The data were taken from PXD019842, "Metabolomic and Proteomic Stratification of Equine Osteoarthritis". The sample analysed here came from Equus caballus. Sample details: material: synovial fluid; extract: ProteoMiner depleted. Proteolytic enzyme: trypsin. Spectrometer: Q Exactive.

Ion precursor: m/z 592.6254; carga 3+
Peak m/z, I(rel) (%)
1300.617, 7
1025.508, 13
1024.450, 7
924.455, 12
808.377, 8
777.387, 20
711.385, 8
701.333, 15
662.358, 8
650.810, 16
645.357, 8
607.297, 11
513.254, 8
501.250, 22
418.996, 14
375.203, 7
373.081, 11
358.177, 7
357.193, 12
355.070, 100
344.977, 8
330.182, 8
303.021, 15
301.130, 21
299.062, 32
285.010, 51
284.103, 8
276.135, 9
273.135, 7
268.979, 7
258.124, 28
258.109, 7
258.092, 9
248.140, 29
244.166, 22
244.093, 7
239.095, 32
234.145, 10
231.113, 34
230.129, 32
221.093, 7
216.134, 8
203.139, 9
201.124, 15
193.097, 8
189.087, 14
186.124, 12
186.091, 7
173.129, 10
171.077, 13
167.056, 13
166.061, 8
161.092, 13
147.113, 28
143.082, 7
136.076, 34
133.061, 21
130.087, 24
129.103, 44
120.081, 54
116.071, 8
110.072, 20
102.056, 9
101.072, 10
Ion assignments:
101.072 → a1
120.081 → imm(F)
129.103 → y1-H2O
130.087 → y1-NH3
147.113 → y1
216.134 → y2-H2O
234.145 → y2
248.140 → a2
258.124 → b2-H2O
276.135 → b2
357.193 → b3-H2O
358.177 → b3-NH3
375.203 → b3
513.254 → y10^2
607.297 → y12^2
650.810 → y13^2
662.358 → y7
701.333 → y14^2
777.387 → y8
924.455 → y9
1025.508 → y10
1300.617 → y13
Candidate peptides: {"QFVTSSTTFN[+0.9840]RGGSASK": "firm"}
Modified residues: deamidation on N10
Calculated mass: 1774.8486 Da
Precursor mass error: +3.3 ppm
Intensity explained: 35%
Neutral mass: 1774.854 Da
Order not shown by the fragments: Q1-F2, S6-T7, R11-A15